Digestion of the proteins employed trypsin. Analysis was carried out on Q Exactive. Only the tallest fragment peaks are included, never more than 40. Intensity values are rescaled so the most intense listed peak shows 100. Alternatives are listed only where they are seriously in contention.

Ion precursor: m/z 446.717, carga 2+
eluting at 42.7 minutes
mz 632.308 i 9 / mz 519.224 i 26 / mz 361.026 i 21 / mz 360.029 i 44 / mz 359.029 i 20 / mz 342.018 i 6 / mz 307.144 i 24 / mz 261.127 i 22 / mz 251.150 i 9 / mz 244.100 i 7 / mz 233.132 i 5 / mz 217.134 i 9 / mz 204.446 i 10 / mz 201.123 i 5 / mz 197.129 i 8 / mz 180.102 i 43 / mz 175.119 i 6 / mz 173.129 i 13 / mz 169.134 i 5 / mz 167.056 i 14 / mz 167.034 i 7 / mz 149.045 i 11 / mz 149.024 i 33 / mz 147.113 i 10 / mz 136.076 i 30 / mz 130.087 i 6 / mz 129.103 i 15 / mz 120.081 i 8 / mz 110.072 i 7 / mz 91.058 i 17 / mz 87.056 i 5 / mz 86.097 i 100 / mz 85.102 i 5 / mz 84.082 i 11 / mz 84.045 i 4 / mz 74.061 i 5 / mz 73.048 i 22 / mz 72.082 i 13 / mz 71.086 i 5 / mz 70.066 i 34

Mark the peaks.
y1 (147.113), y2 (307.144), y4 (519.224), y5 (632.308), b2 (261.127), y1-H2O (129.103), y1-NH3 (130.087), b2-CH4SO (197.129), a2 (233.132), imm P (70.066), imm K-NH3 (84.082), imm L/I (86.097)

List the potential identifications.
IM(+15.99)IPDC(+57.02)K
Certainty: confident

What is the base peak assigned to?
The peak at m/z 86.097 is assigned to imm L/I, which represents the immonium ion of leucine or isoleucine.

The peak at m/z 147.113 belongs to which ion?
The annotation at m/z 147.113 is y1, which stands for the last residue (K), charge 1+.

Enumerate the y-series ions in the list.
y1, y2, y4 and y5.